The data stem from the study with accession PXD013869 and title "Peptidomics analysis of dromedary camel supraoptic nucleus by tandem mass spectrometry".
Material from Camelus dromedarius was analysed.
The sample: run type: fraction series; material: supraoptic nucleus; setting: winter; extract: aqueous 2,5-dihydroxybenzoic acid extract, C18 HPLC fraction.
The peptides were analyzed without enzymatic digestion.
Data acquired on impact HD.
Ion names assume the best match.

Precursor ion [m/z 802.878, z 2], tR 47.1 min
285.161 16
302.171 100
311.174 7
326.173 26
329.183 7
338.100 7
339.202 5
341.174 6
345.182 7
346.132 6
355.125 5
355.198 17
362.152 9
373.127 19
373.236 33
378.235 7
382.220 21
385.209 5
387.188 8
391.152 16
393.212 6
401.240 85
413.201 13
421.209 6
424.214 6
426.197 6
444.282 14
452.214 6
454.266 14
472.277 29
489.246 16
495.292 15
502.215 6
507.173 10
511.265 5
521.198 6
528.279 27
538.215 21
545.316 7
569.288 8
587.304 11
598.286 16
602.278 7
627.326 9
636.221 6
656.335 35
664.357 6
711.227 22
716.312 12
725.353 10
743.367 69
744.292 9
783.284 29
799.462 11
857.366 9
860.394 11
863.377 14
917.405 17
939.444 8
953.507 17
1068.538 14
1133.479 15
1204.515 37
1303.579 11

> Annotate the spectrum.
598.29: y5
917.41: y8 +GDF
1133.48: y10 +DT
1204.52: y11 +A
1303.58: y12 +V
302.17: b3 +TTV
401.24: b4 +V
472.28: b5 +A
587.30: b6 +D
860.39: b9 +TGD
454.27: b5-H2O
569.29: b6-H2O
444.28: a5
385.21: int. VVAD
387.19: int. VADT

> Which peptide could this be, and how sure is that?
TTVVADTGDFHAIEE
Estimated confidence: 0.99

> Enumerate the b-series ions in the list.
b3, b4, b5, b6 and b9.

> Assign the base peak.
The ion at m/z 302.171 is b3, corresponding to the first 3 residues (TTV), charge 1+.